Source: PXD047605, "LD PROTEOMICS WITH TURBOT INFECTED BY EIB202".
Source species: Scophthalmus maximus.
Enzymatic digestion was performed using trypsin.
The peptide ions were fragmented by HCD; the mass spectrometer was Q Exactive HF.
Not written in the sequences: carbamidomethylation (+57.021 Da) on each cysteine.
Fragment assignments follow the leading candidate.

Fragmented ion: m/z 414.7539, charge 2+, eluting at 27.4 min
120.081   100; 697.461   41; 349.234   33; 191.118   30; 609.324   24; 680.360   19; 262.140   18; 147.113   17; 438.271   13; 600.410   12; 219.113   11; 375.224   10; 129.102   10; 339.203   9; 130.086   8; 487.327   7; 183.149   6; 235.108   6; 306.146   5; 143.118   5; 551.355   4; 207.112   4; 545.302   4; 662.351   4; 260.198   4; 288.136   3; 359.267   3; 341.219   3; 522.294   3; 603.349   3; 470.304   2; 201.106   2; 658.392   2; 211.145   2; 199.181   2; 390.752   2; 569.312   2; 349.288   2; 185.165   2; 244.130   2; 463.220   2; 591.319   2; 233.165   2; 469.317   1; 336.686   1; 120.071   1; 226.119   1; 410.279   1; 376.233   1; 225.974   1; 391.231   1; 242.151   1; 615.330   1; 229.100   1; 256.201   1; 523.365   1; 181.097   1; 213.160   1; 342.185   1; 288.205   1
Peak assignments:
- y1, 147.11
- y2, 260.20
- y3, 359.27
- y4, 487.33
- y5, 600.41
- y6, 697.46
- y6²⁺, 349.23
- b2, 229.10
- b3, 342.19
- b5, 569.31
- y1-H2O, 129.10
- y1-NH3, 130.09
- y4-H2O, 469.32
- y4-NH3, 470.30
- a2, 201.11
- int(PIQ), 339.20
- int(IQV), 341.22
- int(PIQV), 438.27
- int(PIQVI), 551.36
Putative peptide: MPIQVIK 0.99
PTMs: none
Molecular formula: C38H69N9O9S
Precursor mass error: -0.8 ppm
Intensity explained: 38%
Cleavages seen: 6 of 6
From protein: Fumarate hydratase, mitochondrial (fh, A0A2U9C5M1)
Residues: 77-83
Observed mass: 827.493 Da